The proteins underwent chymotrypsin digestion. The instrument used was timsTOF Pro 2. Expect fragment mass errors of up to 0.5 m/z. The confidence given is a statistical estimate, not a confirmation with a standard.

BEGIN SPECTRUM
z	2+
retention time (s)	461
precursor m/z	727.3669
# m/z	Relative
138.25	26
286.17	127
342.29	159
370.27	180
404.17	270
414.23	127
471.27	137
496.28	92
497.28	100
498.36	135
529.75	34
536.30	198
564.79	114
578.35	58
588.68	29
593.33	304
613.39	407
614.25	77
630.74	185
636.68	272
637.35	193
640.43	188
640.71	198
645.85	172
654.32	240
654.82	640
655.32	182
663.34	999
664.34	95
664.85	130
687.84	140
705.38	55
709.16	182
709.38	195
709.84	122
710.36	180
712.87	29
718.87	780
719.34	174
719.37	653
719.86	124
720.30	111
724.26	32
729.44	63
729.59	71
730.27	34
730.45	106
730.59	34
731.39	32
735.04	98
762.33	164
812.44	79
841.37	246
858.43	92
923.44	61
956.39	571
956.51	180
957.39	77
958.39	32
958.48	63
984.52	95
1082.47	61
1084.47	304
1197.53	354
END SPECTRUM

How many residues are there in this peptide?
It contains 12 residues.

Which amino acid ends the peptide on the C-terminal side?
Tyrosine [Y].

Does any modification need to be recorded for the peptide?
No, none.

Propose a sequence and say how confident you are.
KQLKDSEERASY [99%]

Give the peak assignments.
y11^2 at 663.34 | y8 at 956.39 | b5 at 613.39 | y10 at 1197.53 | b10^2 at 593.33 | y9 at 1084.47 | y7 at 841.37 | y11-H2O^2 at 654.32 | b3 at 370.27 | a3 at 342.29 | b4 at 498.36 | y4 at 496.28 | b7-NH3 at 812.44 | b5 isotope at 614.25 | b8 at 958.48

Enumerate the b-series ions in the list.
b3, b4, b5, b8 and b10.